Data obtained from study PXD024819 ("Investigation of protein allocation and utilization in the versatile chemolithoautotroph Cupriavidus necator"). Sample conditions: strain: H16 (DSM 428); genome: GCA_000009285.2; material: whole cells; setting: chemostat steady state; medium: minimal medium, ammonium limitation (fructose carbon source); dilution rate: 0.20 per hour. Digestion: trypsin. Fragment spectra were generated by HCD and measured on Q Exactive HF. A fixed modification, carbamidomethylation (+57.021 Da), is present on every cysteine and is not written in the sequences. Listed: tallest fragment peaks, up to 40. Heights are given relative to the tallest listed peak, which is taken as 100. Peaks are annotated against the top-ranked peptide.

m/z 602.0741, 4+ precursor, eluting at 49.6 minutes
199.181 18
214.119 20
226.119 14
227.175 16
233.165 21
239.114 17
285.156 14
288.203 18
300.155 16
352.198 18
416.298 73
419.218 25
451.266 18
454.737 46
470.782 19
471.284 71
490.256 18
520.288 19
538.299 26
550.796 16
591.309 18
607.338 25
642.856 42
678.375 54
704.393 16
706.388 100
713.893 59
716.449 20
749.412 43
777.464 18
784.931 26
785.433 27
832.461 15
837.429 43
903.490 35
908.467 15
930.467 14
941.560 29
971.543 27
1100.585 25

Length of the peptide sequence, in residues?
Peptide length = 23 residues.

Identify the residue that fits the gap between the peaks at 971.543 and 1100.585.
The step is 129.042; glutamate (E) has residue mass 129.043 and matches it.

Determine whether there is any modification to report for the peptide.
No, there is none to report.

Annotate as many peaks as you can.
y3 +IRK (416.298), y6 +FVD (777.464), y8 +GH (971.543), y9 +E (1100.585), y9++ (550.796), y10++ +I (607.338), y11++ +A (642.856), y12++ +A (678.375), y13++ +A (713.893), y14++ +A (749.412), y15++ +A (784.931), b2 +TH (239.114), b3 +L (352.198), b4 +V (451.266), b5 +S (538.299), b7 +PA (706.388), b8 +M (837.429), b8++ (419.218), b9 +A (908.467), b9++ (454.737), b10++ +A (490.256), b5-H2O (520.288), AAA internal (214.119), AAAA internal (285.156), IEG internal (300.155), y15++ iso1 (785.433)

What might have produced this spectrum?
THLVSPAMAAAAAIEGHFVDIRK
P(correct): 99%

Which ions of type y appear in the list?
y3, y6, y8, y9, y10, y11, y12, y13, y14 and y15.

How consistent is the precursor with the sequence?
The error is -0.5 ppm, given a calculated m/z of 602.0744.

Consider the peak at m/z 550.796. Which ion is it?
The ion y9++ gives the peak at m/z 550.796; it corresponds to the last 9 residues (EGHFVDIRK), charge 2+.

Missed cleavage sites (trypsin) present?
1: after R22.